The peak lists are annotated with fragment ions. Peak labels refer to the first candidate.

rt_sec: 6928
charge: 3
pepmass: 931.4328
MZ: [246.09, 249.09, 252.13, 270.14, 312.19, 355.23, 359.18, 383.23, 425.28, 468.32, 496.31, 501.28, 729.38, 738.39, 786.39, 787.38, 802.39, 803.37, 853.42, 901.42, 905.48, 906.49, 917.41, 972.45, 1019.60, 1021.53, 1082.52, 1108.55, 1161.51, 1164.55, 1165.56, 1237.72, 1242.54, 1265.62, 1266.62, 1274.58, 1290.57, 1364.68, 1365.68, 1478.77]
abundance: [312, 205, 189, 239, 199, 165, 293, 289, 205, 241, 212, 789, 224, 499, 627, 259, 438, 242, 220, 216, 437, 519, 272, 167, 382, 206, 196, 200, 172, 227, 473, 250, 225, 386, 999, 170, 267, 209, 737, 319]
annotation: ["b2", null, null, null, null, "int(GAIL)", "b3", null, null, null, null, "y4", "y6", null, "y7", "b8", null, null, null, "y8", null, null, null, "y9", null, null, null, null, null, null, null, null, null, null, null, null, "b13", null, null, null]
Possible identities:
- NMITGAAQM[+15.9949]DGAILVC[+57.0215]SAADGPMPQTR 0.85
Molecular formula: C113H190N34O40S4
Precursor error: +0.2 ppm
Matched intensity: 26%
Protein: Elongation factor Tu (tuf1, Q1LI13)
Residues: 91-117
Species: Cupriavidus metallidurans
Apparently also in the isolation window: APTLLVTGSNGQVGFELR, 2+, precursor 930.01. Ions: b3 270.14, b4 383.23, b5 496.31, y8 905.48

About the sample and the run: The sample originates from Cupriavidus metallidurans CH34. Experimental condition: medium: Tris-buffered mineral salt medium with sodium gluconate. Protein cleavage by trypsin. Tandem mass spectra were obtained on Orbitrap Exploris 480 by means of HCD fragmentation.